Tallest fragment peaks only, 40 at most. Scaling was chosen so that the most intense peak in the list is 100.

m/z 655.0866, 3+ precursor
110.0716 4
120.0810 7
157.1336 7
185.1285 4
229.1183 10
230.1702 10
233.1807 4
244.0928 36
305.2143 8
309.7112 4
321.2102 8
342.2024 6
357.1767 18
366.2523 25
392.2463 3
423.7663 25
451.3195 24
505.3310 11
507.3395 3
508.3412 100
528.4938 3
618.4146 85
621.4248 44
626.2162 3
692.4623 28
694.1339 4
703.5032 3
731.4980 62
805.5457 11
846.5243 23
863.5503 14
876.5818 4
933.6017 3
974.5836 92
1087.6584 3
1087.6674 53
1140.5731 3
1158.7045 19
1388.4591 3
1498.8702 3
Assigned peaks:
| m/z | ion |
|---|---|
| 508.3412 | y2 |
| 974.5836 | b6 |
| 618.4146 | b3 |
| 731.4980 | b4 |
| 1087.6674 | b7 |
| 621.4248 | y3 |
| 244.0928 | DQ internal |
| 692.4623 | y4 |
| 451.3195 | y1 |
| 846.5243 | b5 |
| 1158.7045 | b8 |
| 357.1767 | IDQ internal |
| 805.5457 | y5 |
| 505.3310 | b2 |
| 229.1183 | ID internal |
| 305.2143 | intact tag |
| 157.1336 | LA-CO internal |
| 342.2024 | LID internal |
| 185.1285 | LA internal |
| 876.5818 | y6 |
| 392.2463 | b1 |
| 703.5032 | a4 |
Best match: (+304.21)-SLLIDQLALAIGK(+304.21)
Conf.: very high
Modifications: a TMTpro tag on the N-terminus and a TMTpro tag on K13 | Elemental formula: C78[13C]14H161N17[15N]4O24 | Cleavages seen: 12 of 12 | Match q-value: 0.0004 | From protein: Elongation factor Ts, mitochondrial (TSFM, A0A9F2REG5) | Position in protein: 169-181 | Species: Python bivittatus | Neutral mass: 1962.238 Da | Order not fixed by the main ion series: none

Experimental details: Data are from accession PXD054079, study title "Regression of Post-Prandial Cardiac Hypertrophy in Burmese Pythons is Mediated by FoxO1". The biological source of the sample is Python bivittatus. Sample conditions: material: heart ventricle tissue; mixed: pooled feeding timepoints (TMT multiplex). Digestion protease: trypsin. Source instrument: Q Exactive HF-X. Charge deconvolution was applied to those fragments whose charge was readable.